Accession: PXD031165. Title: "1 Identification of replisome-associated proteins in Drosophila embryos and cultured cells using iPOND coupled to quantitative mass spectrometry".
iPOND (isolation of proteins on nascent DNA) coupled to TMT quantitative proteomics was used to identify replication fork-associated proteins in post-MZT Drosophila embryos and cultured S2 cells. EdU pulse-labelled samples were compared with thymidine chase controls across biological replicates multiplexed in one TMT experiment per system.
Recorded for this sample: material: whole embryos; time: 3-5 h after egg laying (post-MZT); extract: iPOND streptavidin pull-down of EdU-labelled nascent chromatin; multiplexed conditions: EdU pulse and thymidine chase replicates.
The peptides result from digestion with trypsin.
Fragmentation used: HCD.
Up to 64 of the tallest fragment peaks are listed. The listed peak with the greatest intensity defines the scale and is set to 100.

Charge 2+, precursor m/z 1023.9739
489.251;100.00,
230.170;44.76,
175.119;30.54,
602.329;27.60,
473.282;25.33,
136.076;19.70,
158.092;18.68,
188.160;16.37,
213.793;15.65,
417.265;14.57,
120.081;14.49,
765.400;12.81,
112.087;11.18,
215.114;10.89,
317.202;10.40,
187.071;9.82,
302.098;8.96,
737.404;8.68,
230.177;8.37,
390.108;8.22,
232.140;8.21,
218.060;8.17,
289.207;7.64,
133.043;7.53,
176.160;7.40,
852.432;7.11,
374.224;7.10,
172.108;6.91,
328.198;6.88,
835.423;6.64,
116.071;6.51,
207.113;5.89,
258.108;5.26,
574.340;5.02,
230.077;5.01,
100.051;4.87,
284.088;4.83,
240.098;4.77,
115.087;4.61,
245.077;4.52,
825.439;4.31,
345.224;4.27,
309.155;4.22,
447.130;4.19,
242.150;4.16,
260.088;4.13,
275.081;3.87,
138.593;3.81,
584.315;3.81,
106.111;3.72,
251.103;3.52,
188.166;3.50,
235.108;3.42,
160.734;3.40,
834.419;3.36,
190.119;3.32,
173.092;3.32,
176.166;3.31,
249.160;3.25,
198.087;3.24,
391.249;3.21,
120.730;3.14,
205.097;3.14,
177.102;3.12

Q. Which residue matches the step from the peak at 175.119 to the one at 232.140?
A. Measured gap 57.021 versus residue mass 57.021: a match to glycine (G).

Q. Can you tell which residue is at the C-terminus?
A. It is arginine (R).

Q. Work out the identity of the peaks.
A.
- y1, 175.119
- y2, 232.140
- y3, 345.224
- y5, 473.282
- b1, 317.202
- b2, 374.224
- b3, 489.251
- b4, 602.329
- b5, 765.400
- b6, 852.432
- y1-NH3, 158.092
- y2-NH3, 215.114
- y3-NH3, 328.198
- b6-H2O, 834.419
- a1, 289.207
- a4, 574.340
- a5, 737.404
- internal-FG-CO, 177.102
- internal-EG, 187.071
- internal-FG, 205.097
- internal-SF-CO, 207.113
- internal-GC[Carbamidomethyl], 218.060
- internal-ND, 230.077
- internal-SF, 235.108
- internal-EGA-H2O, 240.098
- internal-GAL, 242.150
- internal-DE, 245.077
- internal-YS, 251.103
- internal-EGA, 258.108
- internal-C[Carbamidomethyl]N, 275.081
- internal-DEG-H2O, 284.088
- internal-DEG, 302.098
- internal-C[Carbamidomethyl]ND, 390.108
- internal-GC[Carbamidomethyl]ND, 447.130
- imm. R-NH3, 112.087
- imm. F, 120.081
- imm. C(cam), 133.043
- imm. Y, 136.076
- tag ion, 230.170

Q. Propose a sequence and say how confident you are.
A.
  [TMT6plex]-SGDIYSFGC[Carbamidomethyl]NDEGALGR (confidence 0.99)

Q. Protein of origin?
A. Regulator of chromosome condensation (Rcc1, P25171), residues 92 to 108.